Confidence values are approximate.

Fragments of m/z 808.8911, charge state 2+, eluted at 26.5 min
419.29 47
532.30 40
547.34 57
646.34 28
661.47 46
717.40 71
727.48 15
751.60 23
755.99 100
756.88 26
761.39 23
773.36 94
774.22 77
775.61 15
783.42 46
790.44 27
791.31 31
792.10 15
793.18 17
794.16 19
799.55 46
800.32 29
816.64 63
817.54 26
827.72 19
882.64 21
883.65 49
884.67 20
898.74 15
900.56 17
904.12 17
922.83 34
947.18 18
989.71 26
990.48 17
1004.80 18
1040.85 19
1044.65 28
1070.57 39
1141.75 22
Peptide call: NEETVDIVAVDEQR 90%
PTMs: none
Molecular formula: C66H109N19O28
Calculated monoisotopic mass: 1615.7689 Da
Precursor error: -0.8 ppm
Matched intensity: 28%
Bond coverage: 5 of 13
Measured neutral mass: 1615.768 Da
Assignments: 547.34 (y4), 646.34 (y5), 717.40 (y6), 816.64 (y7), 1044.65 (y9), 900.56 (b8), 1070.57 (b10), 783.42 (b7-H2O), 817.54 (y7 13C)

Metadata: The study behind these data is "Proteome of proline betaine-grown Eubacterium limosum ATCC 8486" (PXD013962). This one is from Eubacterium limosum. The proteins were cleaved with trypsin. Run on Orbitrap Fusion. The fragment scans are low resolution (about ±0.5 m/z).